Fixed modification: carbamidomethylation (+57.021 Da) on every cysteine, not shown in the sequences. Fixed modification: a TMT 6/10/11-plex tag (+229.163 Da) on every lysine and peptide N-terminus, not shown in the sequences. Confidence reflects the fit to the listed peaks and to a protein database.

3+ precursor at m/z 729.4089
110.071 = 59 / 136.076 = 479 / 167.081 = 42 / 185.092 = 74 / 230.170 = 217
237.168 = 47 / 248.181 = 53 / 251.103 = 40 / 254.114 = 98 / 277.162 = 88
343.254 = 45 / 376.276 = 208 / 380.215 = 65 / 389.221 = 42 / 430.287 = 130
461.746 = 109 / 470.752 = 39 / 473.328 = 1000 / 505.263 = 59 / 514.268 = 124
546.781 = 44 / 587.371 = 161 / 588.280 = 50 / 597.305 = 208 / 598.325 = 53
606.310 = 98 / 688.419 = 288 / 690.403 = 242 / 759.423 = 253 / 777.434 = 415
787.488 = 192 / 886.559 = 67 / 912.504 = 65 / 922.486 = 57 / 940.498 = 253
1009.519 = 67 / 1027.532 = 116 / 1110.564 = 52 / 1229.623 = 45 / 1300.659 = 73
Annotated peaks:
- Imm-Y, 136.076
- int. SP-18, 167.081
- int. SP, 185.092
- whole tag, 230.170
- y2^2, 237.168
- int. YS, 251.103
- b1, 343.254
- y1, 376.276
- b2, 430.287
- y2, 473.328
- y3, 587.371
- y4, 688.419
- b4, 690.403
- b5-18, 759.423
- b5, 777.434
- y5, 787.488
- y6, 886.559
- a6, 912.504
- y15^2, 922.486
- b6, 940.498
- b7-18, 1009.519
- b7, 1027.532
- b8-18, 1110.564
- b9, 1229.623
- b10, 1300.659
Candidates: {"LSPYSYSTTAVVTNPK": "99%"}
Theoretical neutral mass: 2185.2036 Da
Error: +0.6 ppm
Intensity explained: 80%
Backbone bonds with an ion: 13 of 15
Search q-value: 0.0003
Termini: one end was not made by the enzyme
Residues whose order the peaks leave open: P3-Y4

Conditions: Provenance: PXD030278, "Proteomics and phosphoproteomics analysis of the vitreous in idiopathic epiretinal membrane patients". Species sampled: Homo sapiens. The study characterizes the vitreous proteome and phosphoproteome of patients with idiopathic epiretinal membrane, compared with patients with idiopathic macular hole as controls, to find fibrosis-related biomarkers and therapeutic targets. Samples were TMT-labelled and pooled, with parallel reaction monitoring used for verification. Sample conditions: material: vitreous humor. Digestion of the proteins employed trypsin. The mass spectrometer used was Orbitrap Exploris 480, with HCD as the fragmentation method.